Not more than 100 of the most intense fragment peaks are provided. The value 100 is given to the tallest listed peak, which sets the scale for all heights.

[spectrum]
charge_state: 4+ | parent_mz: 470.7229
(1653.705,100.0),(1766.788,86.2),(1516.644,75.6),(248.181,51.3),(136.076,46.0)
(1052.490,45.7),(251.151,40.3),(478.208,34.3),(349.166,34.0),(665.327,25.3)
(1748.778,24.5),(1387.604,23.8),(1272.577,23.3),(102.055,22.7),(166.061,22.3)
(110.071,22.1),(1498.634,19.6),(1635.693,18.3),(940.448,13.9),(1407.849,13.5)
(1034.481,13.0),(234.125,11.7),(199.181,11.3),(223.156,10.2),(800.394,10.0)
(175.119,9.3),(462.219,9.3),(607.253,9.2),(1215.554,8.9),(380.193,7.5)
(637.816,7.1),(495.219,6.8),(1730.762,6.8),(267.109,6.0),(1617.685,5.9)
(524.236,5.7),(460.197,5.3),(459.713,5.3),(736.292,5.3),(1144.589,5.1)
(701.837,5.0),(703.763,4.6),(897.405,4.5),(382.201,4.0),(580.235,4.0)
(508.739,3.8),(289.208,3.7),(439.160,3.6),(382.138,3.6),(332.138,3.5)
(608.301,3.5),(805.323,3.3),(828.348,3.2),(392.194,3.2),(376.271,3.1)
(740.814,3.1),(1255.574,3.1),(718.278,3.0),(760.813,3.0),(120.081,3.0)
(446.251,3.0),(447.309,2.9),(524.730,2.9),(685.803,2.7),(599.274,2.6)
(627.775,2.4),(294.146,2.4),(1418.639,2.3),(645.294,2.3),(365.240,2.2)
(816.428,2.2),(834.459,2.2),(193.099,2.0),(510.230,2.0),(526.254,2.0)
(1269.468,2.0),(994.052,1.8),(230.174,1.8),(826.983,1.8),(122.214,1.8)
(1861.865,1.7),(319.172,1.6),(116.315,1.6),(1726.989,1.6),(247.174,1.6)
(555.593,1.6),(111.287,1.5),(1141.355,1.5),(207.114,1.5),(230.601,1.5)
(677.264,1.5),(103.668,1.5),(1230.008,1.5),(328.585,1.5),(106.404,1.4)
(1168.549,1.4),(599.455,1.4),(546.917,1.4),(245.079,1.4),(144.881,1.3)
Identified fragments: {"102.055": "E immonium", "110.071": "H immonium", "136.076": "Y immonium", "175.119": "y1", "230.601": "y3-H2O++", "332.138": "y2-NH3", "349.166": "y2", "460.197": "y3-H2O", "478.208": "y3", "607.253": "y4", "701.837": "b10++", "703.763": "y11-H2O++", "718.278": "y5-H2O", "736.292": "y5", "760.813": "y12-NH3++", "805.323": "y6-H2O", "1144.589": "b8", "1269.468": "y10-H2O"}
Proposed peptides: {"[+229.1629]-IIHEDGYSEEEC[+71.0371]R": "probable"}
Modified residues: a TMT 6/10/11-plex tag on the N-terminus and propionamide on C12 | Chemical formula: C76[13C]4H123N20[15N]O29S | Monoisotopic mass: 1878.8621 Da | Precursor error: +0.2 ppm | Matched intensity: 21% | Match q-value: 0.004 | Stretches of unproven order: I1-S8

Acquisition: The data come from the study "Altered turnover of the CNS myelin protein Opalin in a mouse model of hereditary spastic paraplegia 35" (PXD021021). The analysed material came from Mus musculus. Conditions of this sample: material: brain myelin; mixed conditions: wild type and FA2H knockout at 6, 13 and 17 months. Proteolysis: trypsin. Recorded on LTQ Orbitrap Velos. The software merged each recognised isotope cluster into one peak at charge 1.